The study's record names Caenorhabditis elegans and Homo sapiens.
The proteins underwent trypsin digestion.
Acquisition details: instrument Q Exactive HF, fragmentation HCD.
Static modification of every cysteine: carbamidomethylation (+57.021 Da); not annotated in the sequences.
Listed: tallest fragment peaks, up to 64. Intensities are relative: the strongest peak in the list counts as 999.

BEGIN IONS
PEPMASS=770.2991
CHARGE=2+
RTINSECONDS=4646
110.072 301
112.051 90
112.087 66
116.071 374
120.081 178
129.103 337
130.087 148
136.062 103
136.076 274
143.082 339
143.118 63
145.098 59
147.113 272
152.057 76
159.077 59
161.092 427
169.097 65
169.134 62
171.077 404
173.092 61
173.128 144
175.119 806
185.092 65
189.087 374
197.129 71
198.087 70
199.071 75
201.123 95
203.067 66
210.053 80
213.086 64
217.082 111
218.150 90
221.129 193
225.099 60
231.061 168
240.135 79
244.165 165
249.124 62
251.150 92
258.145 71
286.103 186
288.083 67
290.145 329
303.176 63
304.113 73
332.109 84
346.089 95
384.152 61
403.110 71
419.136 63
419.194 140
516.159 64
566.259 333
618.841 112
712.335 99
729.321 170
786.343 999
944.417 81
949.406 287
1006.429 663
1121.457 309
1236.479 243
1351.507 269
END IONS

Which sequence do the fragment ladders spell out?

Neutral mass 1538.584 Da (precursor m/z 770.2991, 2+).

From the C-terminus, the y series, with water plus one proton (19.018) as its origin:
y1 175.119: +156.101 = R
y2 290.145: +115.026 = D
y3 419.194: +129.049 = E
y4 566.259: +147.065 = F
y5 729.321: +163.062 = Y
y6 786.343: +57.022 = G
y7 949.406: +163.063 = Y
y8 1006.429: +57.023 = G
y9 1121.457: +115.028 = D
y10 1236.479: +115.022 = D
y11 1351.507: +115.028 = D
From the final y ion to the whole peptide (MH+): 188.08 = tentatively S + T, order unknown

With a proton (1.007) as the starting point, the b ladder from the N-terminus reads:
b2 189.087: +188.080 = tentatively G + M, or S + T, order unknown
b3 304.113: +115.026 = D
b4 419.136: +115.023 = D

Together the steps give (188.080 Da)DDDGYGYFEDR, with each open stretch written as its mass.

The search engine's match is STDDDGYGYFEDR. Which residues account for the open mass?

ST accounts for the 188.080 gap (calc. 188.080).
Whole peptide: calculated 1538.580 Da, measured 1538.584.

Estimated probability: 99%
Peak identities:
786.34,y6
175.12,y1
1006.43,y8
161.09,a2
171.08,b2-H2O
189.09,b2
566.26,y4
290.15,y2
1121.46,y9
949.41,y7
136.08,Y immonium
1351.51,y11
1236.48,y10
286.10,b3-H2O
120.08,F immonium
729.32,y5
231.06,internal DD
419.19,y3
217.08,internal TD
346.09,internal DDD
332.11,internal TDD
199.07,internal TD-H2O
304.11,b3
403.11,internal DDDG
288.08,internal DDG
112.09,R-NH3 immonium
203.07,internal DD-CO
516.16,b5-H2O
419.14,b4